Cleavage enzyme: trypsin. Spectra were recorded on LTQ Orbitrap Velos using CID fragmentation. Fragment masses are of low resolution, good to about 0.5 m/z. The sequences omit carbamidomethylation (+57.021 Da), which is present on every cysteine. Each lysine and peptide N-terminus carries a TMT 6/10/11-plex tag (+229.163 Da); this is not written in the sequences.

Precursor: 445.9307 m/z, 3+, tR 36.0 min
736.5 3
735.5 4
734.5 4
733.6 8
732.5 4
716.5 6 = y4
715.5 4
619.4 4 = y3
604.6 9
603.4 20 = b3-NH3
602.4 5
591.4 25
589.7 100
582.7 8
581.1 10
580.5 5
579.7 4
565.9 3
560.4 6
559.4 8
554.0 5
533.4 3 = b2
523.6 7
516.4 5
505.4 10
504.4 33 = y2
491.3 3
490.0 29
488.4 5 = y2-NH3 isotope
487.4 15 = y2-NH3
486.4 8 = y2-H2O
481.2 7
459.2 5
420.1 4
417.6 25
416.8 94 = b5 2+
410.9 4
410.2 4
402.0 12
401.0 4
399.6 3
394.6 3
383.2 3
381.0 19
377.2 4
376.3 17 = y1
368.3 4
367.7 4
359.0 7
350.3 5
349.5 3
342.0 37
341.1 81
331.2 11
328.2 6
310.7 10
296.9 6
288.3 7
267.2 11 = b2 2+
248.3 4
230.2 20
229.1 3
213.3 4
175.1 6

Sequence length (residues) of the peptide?
The peptide has 7 residues.

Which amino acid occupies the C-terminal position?
That is lysine (K).

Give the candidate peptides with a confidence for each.
FRSPDQK
Probability: 99%

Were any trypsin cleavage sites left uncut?
1 found, after R2.